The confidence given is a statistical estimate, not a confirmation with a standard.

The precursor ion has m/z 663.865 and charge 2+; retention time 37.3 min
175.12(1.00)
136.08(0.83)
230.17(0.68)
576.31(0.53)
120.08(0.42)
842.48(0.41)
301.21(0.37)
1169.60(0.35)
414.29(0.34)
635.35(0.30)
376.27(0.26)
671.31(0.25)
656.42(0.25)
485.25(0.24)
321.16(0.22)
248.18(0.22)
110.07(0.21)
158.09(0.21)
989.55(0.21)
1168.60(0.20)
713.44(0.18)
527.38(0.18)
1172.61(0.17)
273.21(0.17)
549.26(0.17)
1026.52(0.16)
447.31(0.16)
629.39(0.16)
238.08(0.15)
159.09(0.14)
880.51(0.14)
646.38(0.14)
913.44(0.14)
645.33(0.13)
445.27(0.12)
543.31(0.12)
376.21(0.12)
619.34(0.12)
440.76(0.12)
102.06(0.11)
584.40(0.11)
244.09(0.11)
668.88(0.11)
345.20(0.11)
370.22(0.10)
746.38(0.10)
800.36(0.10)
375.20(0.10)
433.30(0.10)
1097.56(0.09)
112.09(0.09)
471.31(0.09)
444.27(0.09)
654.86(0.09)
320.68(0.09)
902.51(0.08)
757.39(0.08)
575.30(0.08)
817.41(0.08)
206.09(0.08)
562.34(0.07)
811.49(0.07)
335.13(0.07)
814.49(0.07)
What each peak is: 175.12 -> y1 +R | 485.25 -> y3 +FY | 671.31 -> y5 +GE | 800.36 -> y6 +E | 913.44 -> y7 +I | 1026.52 -> y8 +L | 301.21 -> b1 +[TMT6plex]-A | 414.29 -> b2 +L | 527.38 -> b3 +I | 656.42 -> b4 +E | 713.44 -> b5 +G | 842.48 -> b6 +E | 989.55 -> b7 +F | 158.09 -> y1-NH3 | 321.16 -> y2-NH3 | 273.21 -> a1 | 814.49 -> a6 | 654.86 -> precursor-H2O 2+ | 102.06 -> E immonium | 112.09 -> R-NH3 immonium | 120.08 -> F immonium | 136.08 -> Y immonium | 230.17 -> cleaved tag
Best hit: [TMT6plex]-ALIEGEFYR (confident)
Modified residues: a TMT 6/10/11-plex tag on the N-terminus | Monoisotopic mass: 1325.7182 Da | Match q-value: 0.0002 | Neutral mass: 1325.715 Da | Stretches of unproven order: none

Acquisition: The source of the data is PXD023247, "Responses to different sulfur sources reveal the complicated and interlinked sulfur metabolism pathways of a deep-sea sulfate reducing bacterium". The sample was prepared from Oceanidesulfovibrio marinus. The digest was prepared with trypsin. The mass spectrometer used was Q Exactive Plus, with HCD as the fragmentation method.